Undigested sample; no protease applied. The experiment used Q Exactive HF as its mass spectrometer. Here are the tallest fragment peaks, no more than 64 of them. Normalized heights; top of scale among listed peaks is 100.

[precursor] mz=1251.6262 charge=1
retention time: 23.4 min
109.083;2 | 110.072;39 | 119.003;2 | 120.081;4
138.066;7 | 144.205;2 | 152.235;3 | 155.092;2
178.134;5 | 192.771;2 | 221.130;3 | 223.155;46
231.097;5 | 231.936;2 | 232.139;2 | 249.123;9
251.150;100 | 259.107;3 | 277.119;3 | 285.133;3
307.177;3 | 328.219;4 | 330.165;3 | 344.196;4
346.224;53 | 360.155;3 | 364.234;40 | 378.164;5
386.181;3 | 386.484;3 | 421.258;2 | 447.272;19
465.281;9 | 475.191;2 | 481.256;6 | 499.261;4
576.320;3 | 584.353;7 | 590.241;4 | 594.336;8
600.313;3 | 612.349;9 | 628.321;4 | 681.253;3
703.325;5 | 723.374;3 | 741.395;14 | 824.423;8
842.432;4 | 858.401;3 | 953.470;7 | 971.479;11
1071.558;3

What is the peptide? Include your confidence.
HLITFETEVY
Confidence: 0.99
Alternative assignments: none

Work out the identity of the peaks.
[(110.072, "imm. H"), (120.081, "imm. F"), (221.130, "internal-TF-CO"), (223.155, "a_2"), (231.097, "internal-ET"), (249.123, "internal-TF"), (251.150, "b_2"), (259.107, "internal-FE-H2O"), (277.119, "internal-FE"), (330.165, "internal-TEV"), (360.155, "internal-TFE-H2O"), (364.234, "b_3"), (378.164, "internal-TFE"), (465.281, "b_4"), (584.353, "a_5"), (594.336, "b_5-H2O"), (612.349, "b_5"), (741.395, "b_6"), (824.423, "b_7-H2O"), (842.432, "b_7"), (953.470, "b_8-H2O"), (971.479, "b_8")]